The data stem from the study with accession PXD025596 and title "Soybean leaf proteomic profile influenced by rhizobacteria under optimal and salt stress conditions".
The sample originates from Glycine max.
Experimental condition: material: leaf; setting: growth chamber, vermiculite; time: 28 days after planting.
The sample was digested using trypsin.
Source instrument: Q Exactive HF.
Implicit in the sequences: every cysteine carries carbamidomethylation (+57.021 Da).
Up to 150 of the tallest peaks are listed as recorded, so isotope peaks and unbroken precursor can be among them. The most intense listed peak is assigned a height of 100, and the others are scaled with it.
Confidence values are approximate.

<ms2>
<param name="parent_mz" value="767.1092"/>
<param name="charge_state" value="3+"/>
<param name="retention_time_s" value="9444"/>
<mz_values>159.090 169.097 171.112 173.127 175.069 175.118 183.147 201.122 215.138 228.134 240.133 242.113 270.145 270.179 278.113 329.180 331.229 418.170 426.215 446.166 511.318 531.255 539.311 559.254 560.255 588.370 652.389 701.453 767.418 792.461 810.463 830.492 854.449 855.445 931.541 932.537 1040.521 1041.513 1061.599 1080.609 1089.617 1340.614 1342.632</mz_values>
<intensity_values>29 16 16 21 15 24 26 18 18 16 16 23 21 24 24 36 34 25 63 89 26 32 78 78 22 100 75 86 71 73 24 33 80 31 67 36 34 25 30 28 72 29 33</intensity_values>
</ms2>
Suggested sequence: TPIGGLLGTLSSLSATELGSIAIK (90%)
Elemental formula: C102H179N25O34; Calculated mass: 2298.3046 Da; Precursor mass error: +0.5 ppm; Bonds covered: 9 of 23; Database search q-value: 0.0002; Neutral mass: 2298.306 Da; Order not fixed by the main ion series: T1-L6, G8-T9, L10-L13, S14-A15, G19-I21, A22-K24
What each peak is: 331.23: y3, 588.37: y6, 701.45: y7, 830.49: y8, 931.54: y9, 1089.62: y11, 539.31: b6, 652.39: b7, 810.46: b9, 792.46: b9-H2O, 171.11: a2, 511.32: a6, 228.13: IGG internal, 329.18: GSIA internal, 932.54: y9 iso1